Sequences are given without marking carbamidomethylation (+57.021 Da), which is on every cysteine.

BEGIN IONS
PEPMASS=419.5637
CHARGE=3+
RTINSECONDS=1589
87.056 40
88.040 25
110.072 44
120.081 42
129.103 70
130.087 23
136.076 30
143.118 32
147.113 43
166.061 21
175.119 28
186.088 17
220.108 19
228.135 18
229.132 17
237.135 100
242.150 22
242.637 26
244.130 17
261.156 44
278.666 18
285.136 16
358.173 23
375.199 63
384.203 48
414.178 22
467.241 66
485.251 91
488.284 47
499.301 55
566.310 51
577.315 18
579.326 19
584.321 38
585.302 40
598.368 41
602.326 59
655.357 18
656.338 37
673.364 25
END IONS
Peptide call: VHFTVANLNNK - firm
Elemental formula: C56H89N17O16
Mass error: +1.5 ppm
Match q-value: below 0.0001
From protein: N-succinylarginine dihydrolase (astB, Q7N2H0)
Taxon: Photorhabdus laumondii
Residues whose order the peaks leave open: V1-H2
Marked peaks:
- 147.113: y1
- 261.156: y2
- 375.199: y3
- 488.284: y4
- 602.326: y5
- 673.364: y6
- 237.135: b2
- 384.203: b3
- 485.251: b4
- 584.321: b5
- 655.357: b6
- 129.103: y1-H2O
- 130.087: y1-NH3
- 244.130: y2-NH3
- 358.173: y3-NH3
- 585.302: y5-NH3
- 656.338: y6-NH3
- 467.241: b4-H2O
- 566.310: b5-H2O
- 186.088: AN internal
- 228.135: NL internal
- 285.136: HF internal
- 87.056: N immonium
- 110.072: H immonium
- 120.081: F immonium

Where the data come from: This one is from Photorhabdus laumondii. Digestion enzyme: trypsin. Spectra from Q Exactive.